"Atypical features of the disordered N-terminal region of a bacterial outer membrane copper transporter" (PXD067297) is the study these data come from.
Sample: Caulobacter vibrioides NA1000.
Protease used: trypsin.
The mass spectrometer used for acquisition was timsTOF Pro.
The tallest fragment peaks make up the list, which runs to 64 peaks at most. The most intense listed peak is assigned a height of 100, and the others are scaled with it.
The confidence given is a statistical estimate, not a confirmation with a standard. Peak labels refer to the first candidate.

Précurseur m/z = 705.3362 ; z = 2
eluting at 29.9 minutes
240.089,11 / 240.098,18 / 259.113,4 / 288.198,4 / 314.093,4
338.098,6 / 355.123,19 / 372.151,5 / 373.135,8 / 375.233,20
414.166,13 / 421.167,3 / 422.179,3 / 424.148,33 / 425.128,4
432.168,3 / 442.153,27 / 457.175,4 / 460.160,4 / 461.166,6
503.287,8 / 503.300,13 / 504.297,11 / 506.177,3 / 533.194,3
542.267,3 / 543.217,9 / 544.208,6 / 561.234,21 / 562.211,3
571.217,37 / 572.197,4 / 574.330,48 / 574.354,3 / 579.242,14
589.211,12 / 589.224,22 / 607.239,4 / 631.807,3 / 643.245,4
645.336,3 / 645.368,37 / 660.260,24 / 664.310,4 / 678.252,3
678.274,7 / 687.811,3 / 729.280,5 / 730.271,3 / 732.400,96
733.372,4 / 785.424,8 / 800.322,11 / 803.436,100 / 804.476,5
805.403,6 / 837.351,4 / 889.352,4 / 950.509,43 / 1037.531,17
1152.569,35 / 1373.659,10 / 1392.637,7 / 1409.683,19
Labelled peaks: y2 at 288.198; y3 at 375.233; y4 at 503.300; y5 at 574.330; y6 at 645.368; y7 at 732.400; y8 at 803.436; y9 at 950.509; y10 at 1037.531; y11 at 1152.569; b3 at 373.135; b4 at 460.160; b5 at 607.239; b6 at 678.274; y8-H2O at 785.424; y12-H2O 2+ at 631.807; b2-H2O at 240.098; b3-H2O at 355.123; b4-H2O at 442.153; b5-H2O at 589.224; b6-H2O at 660.260; b9-H2O at 889.352; a5 at 579.242
Plausible peptides:
- EQDSFASAAQSLR (confidence 99%)
Formula: C58H92N18O23; Backbone bonds with an ion: 10 of 12; Protein: Chemotaxis motB protein (CCNA_01644, A0A0H3C8L1); Organism: Caulobacter vibrioides